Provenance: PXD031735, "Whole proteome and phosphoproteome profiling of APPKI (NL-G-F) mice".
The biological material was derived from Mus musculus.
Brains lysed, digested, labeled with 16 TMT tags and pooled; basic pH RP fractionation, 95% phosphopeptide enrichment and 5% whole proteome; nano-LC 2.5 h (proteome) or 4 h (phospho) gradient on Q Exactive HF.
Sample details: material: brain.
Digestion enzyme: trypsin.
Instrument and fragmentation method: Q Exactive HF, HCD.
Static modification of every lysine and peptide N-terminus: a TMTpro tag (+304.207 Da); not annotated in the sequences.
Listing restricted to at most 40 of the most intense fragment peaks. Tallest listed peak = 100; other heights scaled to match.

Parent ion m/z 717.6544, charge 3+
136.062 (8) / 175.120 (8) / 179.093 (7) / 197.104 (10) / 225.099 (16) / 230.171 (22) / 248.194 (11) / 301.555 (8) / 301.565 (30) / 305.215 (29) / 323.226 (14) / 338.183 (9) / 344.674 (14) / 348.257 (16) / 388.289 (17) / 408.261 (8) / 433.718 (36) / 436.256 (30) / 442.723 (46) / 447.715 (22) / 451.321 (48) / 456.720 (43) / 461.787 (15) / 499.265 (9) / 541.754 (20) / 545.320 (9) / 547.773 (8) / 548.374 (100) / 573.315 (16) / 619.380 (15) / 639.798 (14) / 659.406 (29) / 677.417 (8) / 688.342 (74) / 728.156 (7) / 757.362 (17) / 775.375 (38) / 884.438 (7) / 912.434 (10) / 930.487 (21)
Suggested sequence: MHDSHLS(+79.97)S(+79.97)DEPK 99%
Modifications: phosphorylation on S7 and phosphorylation on S8
Calculated monoisotopic mass: 2149.9402 Da
Share of listed intensity explained: 63%
Bonds covered: 8 of 11
From protein: Excitatory amino acid transporter 2 (Slc1a2, P43006)
Residues: 18-29
Organism: Mus musculus
Measured neutral mass: 2149.941 Da
Order taken from the database: L6-D9
Ion assignments: 451.32 = y1; 548.37 = y2; 677.42 = y3; 436.26 = b1; 573.32 = b2; 688.34 = b3; 344.67 = b3++; 775.38 = b4; 912.43 = b5; 456.72 = b5++; 659.41 = y3-H2O; 757.36 = b4-H2O; 447.72 = b5-H2O++; 547.77 = b7-H3PO4++; 408.26 = a1; 545.32 = a2; 884.44 = a5; 197.10 = SH-CO internal; 225.10 = SH internal; 338.18 = SHL internal; 305.22 = tag ion